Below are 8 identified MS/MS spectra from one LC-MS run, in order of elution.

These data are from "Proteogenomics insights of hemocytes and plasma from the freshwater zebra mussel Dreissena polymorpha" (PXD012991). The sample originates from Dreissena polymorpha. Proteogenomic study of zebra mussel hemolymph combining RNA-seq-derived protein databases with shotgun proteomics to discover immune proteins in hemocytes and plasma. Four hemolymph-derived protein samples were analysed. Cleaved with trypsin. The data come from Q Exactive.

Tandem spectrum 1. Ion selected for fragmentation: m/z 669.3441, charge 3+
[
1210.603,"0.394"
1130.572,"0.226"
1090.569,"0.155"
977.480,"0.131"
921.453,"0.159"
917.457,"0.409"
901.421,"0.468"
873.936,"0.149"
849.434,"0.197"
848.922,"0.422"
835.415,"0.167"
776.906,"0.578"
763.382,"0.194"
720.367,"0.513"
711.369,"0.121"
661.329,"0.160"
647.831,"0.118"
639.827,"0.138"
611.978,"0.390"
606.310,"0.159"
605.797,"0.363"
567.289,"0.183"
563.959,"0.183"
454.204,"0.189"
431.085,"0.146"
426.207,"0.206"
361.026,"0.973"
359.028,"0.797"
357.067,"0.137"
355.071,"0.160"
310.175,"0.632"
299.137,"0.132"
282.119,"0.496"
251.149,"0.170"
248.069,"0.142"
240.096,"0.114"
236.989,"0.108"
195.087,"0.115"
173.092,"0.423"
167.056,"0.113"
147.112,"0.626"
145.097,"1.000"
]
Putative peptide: TASGHLTKPMRDESGKYK
Assignment confidence: 90%
Next best: n/a
Annotation:
y1 147.112
y2 310.175
y6 711.369
y10^2 605.797
y12^2 720.367
y13^2 776.906
y16^2 917.457
y16^3 611.978
b2 173.092
b5 454.204
b6 567.289
b16^2 848.922
y11-NH3^2 661.329
b4-H2O 299.137
b17-H2O^2 921.453
a2 145.097
a5 426.207
int. GH 195.087
int. HL 251.149
int. SGH 282.119

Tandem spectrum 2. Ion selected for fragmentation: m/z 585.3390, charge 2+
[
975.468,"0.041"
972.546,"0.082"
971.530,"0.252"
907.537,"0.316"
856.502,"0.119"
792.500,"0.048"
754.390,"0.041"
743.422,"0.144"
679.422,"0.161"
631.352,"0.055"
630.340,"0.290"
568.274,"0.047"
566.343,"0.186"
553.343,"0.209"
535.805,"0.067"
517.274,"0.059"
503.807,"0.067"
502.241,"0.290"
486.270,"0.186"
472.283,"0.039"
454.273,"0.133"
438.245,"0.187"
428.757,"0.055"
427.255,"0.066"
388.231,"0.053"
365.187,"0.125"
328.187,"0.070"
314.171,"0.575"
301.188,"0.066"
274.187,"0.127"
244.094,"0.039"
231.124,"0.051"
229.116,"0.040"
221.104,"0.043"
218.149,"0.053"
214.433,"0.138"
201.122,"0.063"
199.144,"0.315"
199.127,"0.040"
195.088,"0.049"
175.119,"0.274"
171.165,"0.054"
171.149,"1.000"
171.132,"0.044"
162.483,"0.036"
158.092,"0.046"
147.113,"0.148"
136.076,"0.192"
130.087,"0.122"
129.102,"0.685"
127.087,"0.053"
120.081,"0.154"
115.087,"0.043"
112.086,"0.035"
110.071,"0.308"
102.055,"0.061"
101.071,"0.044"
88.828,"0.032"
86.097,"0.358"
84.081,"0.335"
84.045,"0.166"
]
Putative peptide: VVDLIKHM(ox)AK
Assignment confidence: 99%
Next best: n/a
Annotation:
y1 147.113
y2 218.149
y3 365.187
y4 502.241
y5 630.340
y6 743.422
y7 856.502
y7^2 428.757
y8 971.530
y8^2 486.270
y9^2 535.805
b2 199.144
b3 314.171
b4 427.255
y1-H2O 129.102
y1-NH3 130.087
y2-NH3 201.122
y3-CH4SO 301.188
y4-CH4SO 438.245
y5-CH4SO 566.343
y6-CH4SO 679.422
y8-CH4SO 907.537
y8-CH4SO^2 454.273
y9-CH4SO^2 503.807
a2 171.149
parent-CH4SO^2 553.343
int. DL 229.116
int. VDL 328.187
K-NH3 immonium 84.081
L/I immonium 86.097
H immonium 110.071

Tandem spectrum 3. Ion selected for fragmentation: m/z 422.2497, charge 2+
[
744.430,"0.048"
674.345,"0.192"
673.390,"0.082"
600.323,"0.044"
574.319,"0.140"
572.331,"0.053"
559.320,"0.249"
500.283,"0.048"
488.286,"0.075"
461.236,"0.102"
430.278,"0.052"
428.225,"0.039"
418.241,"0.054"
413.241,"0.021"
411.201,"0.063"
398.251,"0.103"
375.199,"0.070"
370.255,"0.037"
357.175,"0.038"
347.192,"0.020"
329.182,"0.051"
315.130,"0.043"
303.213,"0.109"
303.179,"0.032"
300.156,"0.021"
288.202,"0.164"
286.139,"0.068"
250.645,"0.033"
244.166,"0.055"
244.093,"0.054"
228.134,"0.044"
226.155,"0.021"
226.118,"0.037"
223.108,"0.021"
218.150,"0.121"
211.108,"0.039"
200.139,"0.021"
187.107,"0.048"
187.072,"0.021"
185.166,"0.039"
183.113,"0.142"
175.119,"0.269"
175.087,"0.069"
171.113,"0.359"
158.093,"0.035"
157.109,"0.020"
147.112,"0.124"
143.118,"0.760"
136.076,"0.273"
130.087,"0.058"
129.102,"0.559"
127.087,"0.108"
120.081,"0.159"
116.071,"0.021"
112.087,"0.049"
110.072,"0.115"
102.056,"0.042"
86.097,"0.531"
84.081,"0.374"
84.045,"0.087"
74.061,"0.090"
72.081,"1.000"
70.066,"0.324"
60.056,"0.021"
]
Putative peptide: VAVLNEAK
Assignment confidence: 99%
Next best: n/a
Annotation:
y1 147.112
y2 218.150
y3 347.192
y4 461.236
y5 574.319
y6 673.390
y7 744.430
b2 171.113
y1-H2O 129.102
y1-NH3 130.087
y2-H2O 200.139
y3-H2O 329.182
a2 143.118
parent-H2O^2 413.241
int. LN 228.134
int. NE 244.093
int. NEA 315.130
V immonium 72.081
E-H2O immonium 84.045
K-NH3 immonium 84.081
L/I immonium 86.097
E immonium 102.056
Probably mixed in: AVDALAER, 2+, precursor 422.73. Ions: y1 175.119, b3 286.139, b4 357.175, y3 375.199, y4 488.286, y5 559.320, y6 674.345

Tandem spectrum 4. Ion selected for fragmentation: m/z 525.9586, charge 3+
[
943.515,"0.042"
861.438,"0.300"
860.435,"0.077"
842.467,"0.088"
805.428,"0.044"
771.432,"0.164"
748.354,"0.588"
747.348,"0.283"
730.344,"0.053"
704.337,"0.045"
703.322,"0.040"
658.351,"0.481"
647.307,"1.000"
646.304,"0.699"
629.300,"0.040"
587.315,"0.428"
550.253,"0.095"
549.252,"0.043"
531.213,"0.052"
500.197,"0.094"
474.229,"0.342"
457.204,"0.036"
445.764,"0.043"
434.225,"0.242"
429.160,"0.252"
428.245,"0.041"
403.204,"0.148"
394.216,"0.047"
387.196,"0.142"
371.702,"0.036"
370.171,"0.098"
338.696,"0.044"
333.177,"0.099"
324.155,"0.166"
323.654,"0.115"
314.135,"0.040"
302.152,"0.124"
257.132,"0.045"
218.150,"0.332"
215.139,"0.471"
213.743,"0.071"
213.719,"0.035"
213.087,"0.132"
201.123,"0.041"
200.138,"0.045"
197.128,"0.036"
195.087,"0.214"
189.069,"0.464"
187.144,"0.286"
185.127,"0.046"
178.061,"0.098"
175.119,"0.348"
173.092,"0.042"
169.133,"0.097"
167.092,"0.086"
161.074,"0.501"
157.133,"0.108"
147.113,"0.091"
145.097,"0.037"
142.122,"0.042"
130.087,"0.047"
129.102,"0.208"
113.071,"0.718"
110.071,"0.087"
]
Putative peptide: GHNKPVTALALSPDR
Assignment confidence: 99%
Next best: n/a
Annotation:
y1 175.119
y3 387.196
y4 474.229
y5 587.315
y6 658.351
y7 771.432
y8 842.467
y9 943.515
b2 195.087
b8 805.428
y3-NH3 370.171
y4-NH3 457.204
b8-H2O^2 394.216
a2 167.092
H immonium 110.071
Probably mixed in: GMITPDTDAK, 2+, precursor 524.75. Ions: y1 147.113, b2 189.069, y2 218.150, b3 302.152, y3 333.177, y4 434.225, y5 549.252, y6 646.304, y7 747.348, y8 860.435

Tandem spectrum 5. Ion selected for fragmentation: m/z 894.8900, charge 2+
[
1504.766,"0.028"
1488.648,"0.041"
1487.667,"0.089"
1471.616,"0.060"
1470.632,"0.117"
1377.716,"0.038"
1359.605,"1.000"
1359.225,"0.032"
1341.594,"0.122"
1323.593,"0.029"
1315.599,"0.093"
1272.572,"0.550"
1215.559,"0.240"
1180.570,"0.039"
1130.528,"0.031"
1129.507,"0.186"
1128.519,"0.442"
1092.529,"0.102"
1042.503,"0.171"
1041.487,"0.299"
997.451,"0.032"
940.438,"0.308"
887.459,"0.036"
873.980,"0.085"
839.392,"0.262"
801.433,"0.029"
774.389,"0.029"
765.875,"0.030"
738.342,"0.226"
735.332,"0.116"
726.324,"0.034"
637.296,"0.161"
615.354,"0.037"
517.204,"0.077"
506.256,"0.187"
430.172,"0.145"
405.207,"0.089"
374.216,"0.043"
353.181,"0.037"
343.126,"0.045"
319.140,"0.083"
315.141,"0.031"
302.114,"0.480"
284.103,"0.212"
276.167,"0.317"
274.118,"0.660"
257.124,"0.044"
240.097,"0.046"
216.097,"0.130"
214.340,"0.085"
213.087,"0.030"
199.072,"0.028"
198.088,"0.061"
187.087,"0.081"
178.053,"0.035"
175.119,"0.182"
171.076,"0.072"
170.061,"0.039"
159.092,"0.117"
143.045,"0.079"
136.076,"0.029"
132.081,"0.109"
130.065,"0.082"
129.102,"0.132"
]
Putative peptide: DWQSGSSTTTTMTETR
Assignment confidence: 99%
Next best: n/a
Annotation:
y1 175.119
y2 276.167
y3 405.207
y4 506.256
y5 637.296
y6 738.342
y7 839.392
y8 940.438
y9 1041.487
y10 1128.519
y11 1215.559
y12 1272.572
y13 1359.605
y14 1487.667
b2 302.114
b3 430.172
b4 517.204
y13-H2O 1341.594
y14-NH3 1470.632
y14-H2O^2 735.332
b2-H2O 284.103
a2 274.118
int. QS-H2O 198.088
int. QS 216.097
W immonium 159.092

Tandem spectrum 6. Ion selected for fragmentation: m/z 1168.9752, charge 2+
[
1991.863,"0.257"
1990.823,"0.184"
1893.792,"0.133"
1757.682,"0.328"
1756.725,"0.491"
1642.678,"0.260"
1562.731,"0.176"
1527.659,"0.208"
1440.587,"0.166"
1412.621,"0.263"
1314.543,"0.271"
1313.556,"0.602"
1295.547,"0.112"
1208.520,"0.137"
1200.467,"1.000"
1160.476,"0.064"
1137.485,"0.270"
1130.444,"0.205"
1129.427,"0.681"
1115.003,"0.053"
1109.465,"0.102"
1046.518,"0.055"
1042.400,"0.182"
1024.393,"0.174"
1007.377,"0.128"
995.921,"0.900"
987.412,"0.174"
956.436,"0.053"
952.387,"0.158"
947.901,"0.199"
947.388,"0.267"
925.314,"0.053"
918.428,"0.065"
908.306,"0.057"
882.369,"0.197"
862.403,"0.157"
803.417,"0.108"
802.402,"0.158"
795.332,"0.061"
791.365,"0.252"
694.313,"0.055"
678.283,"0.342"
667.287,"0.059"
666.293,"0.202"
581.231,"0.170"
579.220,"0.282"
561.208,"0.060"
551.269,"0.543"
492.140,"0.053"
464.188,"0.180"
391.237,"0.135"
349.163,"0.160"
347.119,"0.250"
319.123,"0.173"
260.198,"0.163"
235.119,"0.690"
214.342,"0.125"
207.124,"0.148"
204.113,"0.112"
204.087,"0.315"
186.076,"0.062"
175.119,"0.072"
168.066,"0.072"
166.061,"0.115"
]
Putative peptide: WC(cam)PHNDDVIASC(cam)SEDC(cam)MIK
Assignment confidence: 99%
Next best: n/a
Annotation:
y2 260.198
y3 391.237
y4 551.269
y5 666.293
y6 795.332
y7 882.369
y8 1042.400
y9 1129.427
y10 1200.467
y11 1313.556
y12 1412.621
y13 1527.659
y14 1642.678
y15 1756.725
y16 1893.792
y16^2 947.388
y17 1990.823
y17^2 995.921
b2 347.119
b4 581.231
b7 925.314
b8 1024.393
b9 1137.485
b10 1208.520
b11 1295.547
y17-NH3^2 987.412
b7-NH3 908.306
b8-NH3 1007.377
a2 319.123
parent-NH3^2 1160.476
int. PH-CO 207.124
int. PH 235.119
int. PHN 349.163
int. PHND 464.188
int. C(cam)SED 492.140
int. PHNDDV 678.283

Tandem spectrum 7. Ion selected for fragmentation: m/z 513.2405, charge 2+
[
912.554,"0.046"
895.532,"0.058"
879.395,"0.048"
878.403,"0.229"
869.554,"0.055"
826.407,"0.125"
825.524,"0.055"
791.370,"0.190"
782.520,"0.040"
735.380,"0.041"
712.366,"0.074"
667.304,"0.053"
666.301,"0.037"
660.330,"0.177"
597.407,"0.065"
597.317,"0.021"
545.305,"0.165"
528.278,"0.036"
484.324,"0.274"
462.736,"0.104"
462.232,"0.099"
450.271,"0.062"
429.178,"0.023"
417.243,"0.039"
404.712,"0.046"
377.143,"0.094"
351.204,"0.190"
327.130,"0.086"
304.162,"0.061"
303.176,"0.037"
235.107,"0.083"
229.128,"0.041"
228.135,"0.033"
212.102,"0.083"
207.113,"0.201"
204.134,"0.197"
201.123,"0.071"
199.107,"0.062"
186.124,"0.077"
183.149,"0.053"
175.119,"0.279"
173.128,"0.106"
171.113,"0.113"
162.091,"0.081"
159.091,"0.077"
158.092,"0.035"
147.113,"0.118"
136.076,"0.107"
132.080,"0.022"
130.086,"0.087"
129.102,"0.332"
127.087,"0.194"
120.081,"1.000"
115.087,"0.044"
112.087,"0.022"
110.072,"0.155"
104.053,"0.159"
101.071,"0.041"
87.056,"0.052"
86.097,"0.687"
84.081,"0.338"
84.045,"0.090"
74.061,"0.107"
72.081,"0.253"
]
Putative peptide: FSMDQLER
Assignment confidence: 99%
Next best: n/a
Annotation:
y1 175.119
y2 304.162
y3 417.243
y4 545.305
y5 660.330
y6 791.370
y7 878.403
b2 235.107
y1-NH3 158.092
y4-NH3 528.278
a2 207.113
E-H2O immonium 84.045
L/I immonium 86.097
Q immonium 101.071
M immonium 104.053
R-NH3 immonium 112.087
F immonium 120.081

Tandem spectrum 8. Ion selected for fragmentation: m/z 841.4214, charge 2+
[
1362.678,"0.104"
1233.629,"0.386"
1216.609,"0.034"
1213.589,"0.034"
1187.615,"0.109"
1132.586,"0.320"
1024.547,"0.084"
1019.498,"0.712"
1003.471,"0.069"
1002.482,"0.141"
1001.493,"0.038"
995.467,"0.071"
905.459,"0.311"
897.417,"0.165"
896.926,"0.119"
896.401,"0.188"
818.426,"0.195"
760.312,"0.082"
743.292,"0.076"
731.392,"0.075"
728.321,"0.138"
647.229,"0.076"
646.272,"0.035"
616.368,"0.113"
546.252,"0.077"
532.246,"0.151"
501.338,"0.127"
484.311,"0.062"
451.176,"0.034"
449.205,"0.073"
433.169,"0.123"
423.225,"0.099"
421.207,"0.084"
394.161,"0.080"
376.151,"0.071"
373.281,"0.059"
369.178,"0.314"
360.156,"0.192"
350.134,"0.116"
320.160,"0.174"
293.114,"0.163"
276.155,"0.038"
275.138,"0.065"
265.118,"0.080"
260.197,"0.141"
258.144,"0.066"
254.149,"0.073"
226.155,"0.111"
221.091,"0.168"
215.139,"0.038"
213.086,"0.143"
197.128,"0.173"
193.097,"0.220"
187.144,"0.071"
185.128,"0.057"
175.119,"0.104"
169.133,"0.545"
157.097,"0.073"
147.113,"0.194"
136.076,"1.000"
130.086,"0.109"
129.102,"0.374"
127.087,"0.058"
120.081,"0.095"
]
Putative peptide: VGYETINSSDDQILK
Assignment confidence: 99%
Next best: n/a
Annotation:
y1 147.113
y2 260.197
y3 373.281
y4 501.338
y5 616.368
y6 731.392
y7 818.426
y8 905.459
y9 1019.498
y10 1132.586
y11 1233.629
y12 1362.678
b2 157.097
b3 320.160
b4 449.205
y1-NH3 130.086
y4-NH3 484.311
y9-H2O 1001.493
y9-NH3 1002.482
y11-NH3 1216.609
b5-H2O 532.246
a2 129.102
a4 421.207
int. TI-CO 187.144
int. GY-CO 193.097
int. TI-H2O 197.128
int. TI 215.139
int. GY 221.091
int. YE-CO 265.118
int. YE 293.114
int. GYE 350.134
int. YET-H2O 376.151
int. YET 394.161
Y immonium 136.076